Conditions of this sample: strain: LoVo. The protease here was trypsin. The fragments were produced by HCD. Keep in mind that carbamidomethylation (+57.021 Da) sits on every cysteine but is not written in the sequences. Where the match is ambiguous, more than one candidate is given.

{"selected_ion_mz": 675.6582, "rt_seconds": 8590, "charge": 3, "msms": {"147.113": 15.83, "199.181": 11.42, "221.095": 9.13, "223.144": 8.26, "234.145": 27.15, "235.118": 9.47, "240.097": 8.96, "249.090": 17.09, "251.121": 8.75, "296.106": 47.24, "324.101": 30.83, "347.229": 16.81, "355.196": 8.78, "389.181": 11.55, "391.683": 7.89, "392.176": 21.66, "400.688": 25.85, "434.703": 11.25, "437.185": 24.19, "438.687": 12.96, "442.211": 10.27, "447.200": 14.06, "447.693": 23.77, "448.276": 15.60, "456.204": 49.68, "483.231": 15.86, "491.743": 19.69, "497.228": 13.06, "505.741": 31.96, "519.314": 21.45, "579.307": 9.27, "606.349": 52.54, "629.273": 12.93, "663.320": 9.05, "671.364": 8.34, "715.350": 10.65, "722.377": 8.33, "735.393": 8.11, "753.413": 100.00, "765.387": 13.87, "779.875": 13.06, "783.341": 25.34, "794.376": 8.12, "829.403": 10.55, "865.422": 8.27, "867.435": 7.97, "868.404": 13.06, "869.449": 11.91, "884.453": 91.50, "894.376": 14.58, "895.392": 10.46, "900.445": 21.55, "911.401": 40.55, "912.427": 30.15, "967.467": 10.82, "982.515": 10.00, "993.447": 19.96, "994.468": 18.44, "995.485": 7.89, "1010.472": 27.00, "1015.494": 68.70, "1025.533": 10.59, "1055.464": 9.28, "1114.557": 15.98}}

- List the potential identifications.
  (carb)-M(ox)TPHEKQVMMFSATLSK - 0.98

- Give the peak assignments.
  147.11 y1+, 234.15 y2+, 235.12 internal PH, 347.23 y3+, 392.18 b6++, 437.19 internal MFSA, 447.20 b7-H2O++, 447.69 b7-NH3++, 448.28 y4+, 456.20 b7++, 497.23 b8-NH3++, 505.74 b8++, 519.31 y5+, 606.35 y6+, 753.41 y7+, 783.34 b6+, 867.44 y15++, 884.45 y8+, 894.38 b7-NH3+, 911.40 b7+, 993.45 b8-NH3+, 1010.47 b8+, 1015.49 y9+, 1114.56 y10+